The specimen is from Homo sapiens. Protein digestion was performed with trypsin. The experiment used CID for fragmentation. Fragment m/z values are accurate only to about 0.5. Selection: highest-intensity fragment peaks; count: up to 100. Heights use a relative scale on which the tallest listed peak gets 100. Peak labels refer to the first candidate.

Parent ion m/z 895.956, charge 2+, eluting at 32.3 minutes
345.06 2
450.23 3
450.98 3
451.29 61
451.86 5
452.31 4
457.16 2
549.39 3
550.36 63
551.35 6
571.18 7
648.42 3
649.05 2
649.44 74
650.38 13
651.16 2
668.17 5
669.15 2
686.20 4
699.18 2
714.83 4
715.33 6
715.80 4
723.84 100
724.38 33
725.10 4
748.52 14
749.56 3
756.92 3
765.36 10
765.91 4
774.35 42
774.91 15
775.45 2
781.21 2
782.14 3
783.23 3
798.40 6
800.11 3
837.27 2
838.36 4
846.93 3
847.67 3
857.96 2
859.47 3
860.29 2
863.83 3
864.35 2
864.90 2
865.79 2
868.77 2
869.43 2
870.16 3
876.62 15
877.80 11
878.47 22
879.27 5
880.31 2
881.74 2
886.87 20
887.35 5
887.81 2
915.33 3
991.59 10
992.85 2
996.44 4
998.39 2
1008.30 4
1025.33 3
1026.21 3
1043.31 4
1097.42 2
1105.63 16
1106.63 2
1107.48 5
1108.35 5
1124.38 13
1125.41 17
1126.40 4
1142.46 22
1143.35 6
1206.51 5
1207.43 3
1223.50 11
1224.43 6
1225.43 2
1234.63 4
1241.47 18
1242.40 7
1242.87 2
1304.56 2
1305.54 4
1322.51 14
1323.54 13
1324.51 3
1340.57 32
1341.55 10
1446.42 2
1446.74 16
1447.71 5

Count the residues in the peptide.
Length: 13 residues.

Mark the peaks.
451.29 (y1), 550.36 (y2), 551.35 (y2 isotope), 649.44 (y3), 650.38 (y3 isotope), 668.17 (b6-H2O), 686.20 (b6), 723.84 (y10++), 748.52 (y4), 749.56 (y4 isotope), 765.36 (y11-H2O++), 774.35 (y11++), 859.47 (y5-NH3), 860.29 (y5-NH3 isotope), 876.62 (y5), 886.87 (precursor-H2O++), 915.33 (b8), 991.59 (y6), 1025.33 (b9-H2O), 1043.31 (b9), 1105.63 (y7), 1106.63 (y7 isotope), 1124.38 (b10-H2O), 1125.41 (b10-NH3), 1126.40 (b10-NH3 isotope), 1142.46 (b10), 1143.35 (b10 isotope), 1223.50 (b11-H2O), 1234.63 (y8), 1241.47 (b11), 1242.40 (b11 isotope), 1322.51 (b12-H2O), 1340.57 (b12), 1341.55 (b12 isotope), 1446.74 (y10), 1447.71 (y10 isotope)

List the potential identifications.
DQTPDENDQVVVK[TMTpro]
Confidence: confident, 99%

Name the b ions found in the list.
b6, b8, b9, b10, b11 and b12.

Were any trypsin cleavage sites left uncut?
The peptide contains none.

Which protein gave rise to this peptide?
Insulin-like growth factor 2 mRNA-binding protein 3 (IGF2BP3, O00425), residues 526 to 538.

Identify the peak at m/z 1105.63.
Assignment for m/z 1105.63: y7, i.e. the last 7 residues (NDQVVVK), charge 1+.